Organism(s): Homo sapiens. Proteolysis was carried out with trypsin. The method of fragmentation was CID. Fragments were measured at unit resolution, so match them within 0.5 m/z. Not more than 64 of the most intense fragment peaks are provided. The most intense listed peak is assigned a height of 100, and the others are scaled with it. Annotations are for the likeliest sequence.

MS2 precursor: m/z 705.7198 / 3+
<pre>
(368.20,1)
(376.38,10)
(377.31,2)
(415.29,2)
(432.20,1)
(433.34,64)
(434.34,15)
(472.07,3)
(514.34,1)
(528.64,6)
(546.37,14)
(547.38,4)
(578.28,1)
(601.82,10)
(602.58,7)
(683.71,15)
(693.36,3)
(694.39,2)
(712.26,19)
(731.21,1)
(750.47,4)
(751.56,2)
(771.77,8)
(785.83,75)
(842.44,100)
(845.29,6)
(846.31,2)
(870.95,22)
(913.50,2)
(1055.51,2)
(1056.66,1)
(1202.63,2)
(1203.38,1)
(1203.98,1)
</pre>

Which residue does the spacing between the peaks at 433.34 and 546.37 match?
Spacing 113.03 -> leucine or isoleucine (L/I), residue mass 113.08.

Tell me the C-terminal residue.
That is lysine (K).

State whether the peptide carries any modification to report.
Yes, the peptide bears a TMT 6/10/11-plex tag on the N-terminus, carbamidomethylation on C3 and a TMT 6/10/11-plex tag on K14.

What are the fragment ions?
376.38 y1 | 377.31 y1 iso1 | 433.34 y2 | 434.34 y2 iso1 | 546.37 y3 | 547.38 y3 iso1 | 601.82 b8²⁺ | 683.71 b9²⁺ | 712.26 b10²⁺ | 750.47 y5 | 751.56 y5 iso1 | 785.83 b11²⁺ | 845.29 b5 | 846.31 b5 iso1 | 913.50 y6 | 1055.51 b7 | 1056.66 b7 iso1 | 1202.63 b8

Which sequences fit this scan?
[TMT6plex]-NNC[Carbamidomethyl]LNPLFYGFLGK[TMT6plex]
Estimated probability: 0.99
Other possibilities: none found

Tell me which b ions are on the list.
b5, b7, b8, b9, b10 and b11.

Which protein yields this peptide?
Type-1 angiotensin II receptor (AGTR1, P30556), residues 294 to 307.